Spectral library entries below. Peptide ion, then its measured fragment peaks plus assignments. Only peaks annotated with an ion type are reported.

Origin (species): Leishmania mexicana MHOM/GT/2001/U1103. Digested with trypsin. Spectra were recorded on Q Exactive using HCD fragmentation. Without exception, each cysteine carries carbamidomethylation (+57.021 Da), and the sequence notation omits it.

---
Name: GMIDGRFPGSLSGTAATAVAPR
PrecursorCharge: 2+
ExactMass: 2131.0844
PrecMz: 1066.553
x: [189.07, 201.12, 255.14, 272.17, 302.15, 326.18, 343.21, 630.31, 685.40, 777.37, 849.96, 858.46, 858.96, 914.49, 1001.53, 1058.05, 1201.64, 1258.66, 1355.72, 1502.80, 1860.94]
RelativeIntensity: [7, 5, 50, 31, 8, 19, 9, 36, 10, 22, 6, 70, 100, 25, 17, 6, 7, 8, 70, 28, 9]
assignment: ["b2", "int(SL)", "y2-NH3", "y2", "b3", "y3-NH3", "y3", "b6", "y7", "b7", "y18-NH3^2+", "y18^2+", "y18^2+ 13C", "y10", "y11", "precursor-NH3^2+", "y13", "y14", "y15", "y16", "b20"]
Match probability: 98%

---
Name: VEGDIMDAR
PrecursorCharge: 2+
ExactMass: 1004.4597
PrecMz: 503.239
x: [187.07, 201.12, 229.12, 245.13, 246.16, 247.08, 258.15, 284.09, 286.14, 302.10, 344.16, 360.16, 361.18, 401.17, 475.19, 492.22, 605.31, 720.34, 760.33, 777.36, 888.39, 906.40]
RelativeIntensity: [2, 60, 18, 2, 100, 5, 9, 7, 7, 6, 6, 9, 11, 3, 7, 14, 49, 8, 2, 72, 8, 28]
assignment: ["int(EG)", "a2", "b2", "int(IM)", "y2", "int(MD)", "a3", "int(EGD-H2O)", "b3", "int(EGD)", "y3-NH3", "int(DIM)", "y3", "b4", "y4-NH3", "y4", "y5", "y6", "y7-NH3", "y7", "y8-H2O", "y8"]
Match probability: 99%